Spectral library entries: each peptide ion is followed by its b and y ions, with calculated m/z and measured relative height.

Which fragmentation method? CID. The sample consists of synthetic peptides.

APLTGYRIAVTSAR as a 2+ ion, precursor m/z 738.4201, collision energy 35
282.18 109 b3
333.19 36 y3
359.22 54 y7²⁺
380.21 36 b7²⁺
383.23 182 b4
434.24 91 y4
437.27 109 y8²⁺
440.25 109 b5
472.27 182 b9²⁺
518.80 145 y9²⁺
533.30 109 y5
547.31 400 y10²⁺
572.33 73 b11²⁺
597.83 981 y11²⁺
603.31 400 b6
604.34 272 y6
615.85 236 b12²⁺
651.36 182 b13²⁺
654.38 799 y12²⁺
702.90 726 y13²⁺
717.43 436 y7
759.41 91 b7
872.50 54 b8
873.53 291 y8
943.54 54 b9
1036.59 145 y9
1042.60 36 b10
1093.61 236 y10
1194.66 272 y11
1230.68 91 b12
1301.72 999 b13
1307.74 73 y12

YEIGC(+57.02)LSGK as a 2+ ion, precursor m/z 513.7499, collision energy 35
202.63 80 y4²⁺
204.13 10 y2
291.17 40 y3
293.11 619 b2
367.70 40 y7²⁺
404.25 30 y4
406.20 130 b3
432.22 10 y8²⁺
463.22 20 b4
564.28 30 y5
621.30 440 y6
623.25 20 b5
734.39 999 y7
736.33 30 b6
823.37 30 b7
863.43 40 y8

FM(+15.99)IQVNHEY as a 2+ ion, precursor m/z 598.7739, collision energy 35
182.08 20 y1
295.11 470 b2
311.12 10 y2
408.20 210 b3
443.72 40 b7²⁺
448.18 130 y3
451.72 30 y7²⁺
508.24 529 b8²⁺
525.24 60 y8²⁺
536.25 150 b4
562.23 360 y4
635.32 190 b5
661.29 350 y5
749.37 50 b6
789.35 390 y6
886.42 100 b7
902.44 999 y7
1015.47 30 b8
1049.47 20 y8

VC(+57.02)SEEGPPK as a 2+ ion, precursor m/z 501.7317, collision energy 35
244.17 30 y2
260.11 250 b2
328.67 10 y6²⁺
341.22 80 y3
347.14 20 b3
398.24 130 y4
452.20 340 y8²⁺
476.18 50 b4
527.28 100 y5
605.22 50 b5
656.33 70 y6
662.24 20 b6
743.36 999 y7
856.35 10 b8
903.39 110 y8

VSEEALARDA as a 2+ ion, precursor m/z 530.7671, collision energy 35
187.11 120 b2
205.08 300 y2
308.67 10 y6²⁺
316.15 40 b3
361.18 440 y3
373.20 40 y7²⁺
428.73 440 b8²⁺
432.22 909 y4
437.72 220 y8²⁺
445.19 250 b4
481.23 150 y9²⁺
486.24 999 b9²⁺
516.23 310 b5
545.30 629 y5
616.34 420 y6
629.31 360 b6
700.35 270 b7
745.38 260 y7
856.45 999 b8
874.43 250 y8
961.46 110 y9
971.48 30 b9

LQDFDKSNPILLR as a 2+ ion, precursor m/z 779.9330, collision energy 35
242.15 80 b2
288.20 80 y2
357.18 190 b3
374.19 20 b6²⁺
401.29 160 y3
470.80 70 y8²⁺
504.25 50 b4
514.37 40 y4
523.25 819 b9²⁺
528.31 50 y9²⁺
601.85 300 y10²⁺
611.42 609 y5
619.27 240 b5
659.36 589 y11²⁺
723.39 150 y12²⁺
725.47 410 y6
747.37 140 b6
812.50 999 y7
834.40 80 b7
940.59 699 y8
948.44 180 b8
1045.49 10 b9
1055.62 380 y9
1158.58 70 b10
1202.69 210 y10
1271.66 60 b11
1317.72 350 y11
1384.75 90 b12

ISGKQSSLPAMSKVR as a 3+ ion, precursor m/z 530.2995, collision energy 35
175.12 34 y1
201.12 17 b2
274.19 34 y2
301.17 68 b6²⁺
310.68 68 y5²⁺
346.20 34 y6²⁺
386.24 34 b4
394.73 999 y7²⁺
401.23 34 b8²⁺
402.28 51 y3
449.75 152 b9²⁺
451.27 51 y8²⁺
485.27 51 b10²⁺
489.31 152 y4
494.78 51 y9²⁺
514.30 51 b5
538.30 51 y10²⁺
550.79 17 b11²⁺
594.31 68 b12²⁺
601.33 51 b6
602.33 152 y11²⁺
620.35 203 y5
666.38 34 y12²⁺
688.36 186 b7
691.39 119 y6
694.89 271 y13²⁺
707.89 51 b14²⁺
738.40 406 y14²⁺
788.44 372 y7
801.45 305 b8
969.54 17 b10

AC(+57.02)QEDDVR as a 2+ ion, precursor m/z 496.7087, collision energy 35
175.12 100 y1
232.08 290 b2
274.19 340 y2
317.15 40 y5²⁺
360.13 80 b3
381.17 50 y6²⁺
389.21 80 y3
461.19 240 y7²⁺
489.18 80 b4
504.24 60 y4
604.20 80 b5
633.28 280 y5
719.23 260 b6
761.34 999 y6
818.30 30 b7

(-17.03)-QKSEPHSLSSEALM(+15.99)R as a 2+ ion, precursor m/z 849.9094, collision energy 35
322.15 20 y2
327.17 10 b3
435.24 30 y3
456.21 180 b4
506.28 90 y4
532.75 30 b10²⁺
553.26 30 b5
573.78 40 y10²⁺
622.31 170 y11²⁺
635.32 30 y5
686.83 10 y12²⁺
689.34 30 b13²⁺
690.32 280 b6
722.35 130 y6
730.35 100 y13²⁺
762.85 10 b14²⁺
777.35 140 b7
809.38 999 y7
890.44 270 b8
922.47 220 y8
977.47 100 b9
1009.50 360 y9
1064.50 30 b10
1146.56 60 y10
1193.54 130 b11
1243.61 539 y11
1264.58 50 b12
1377.66 50 b13
1524.70 40 b14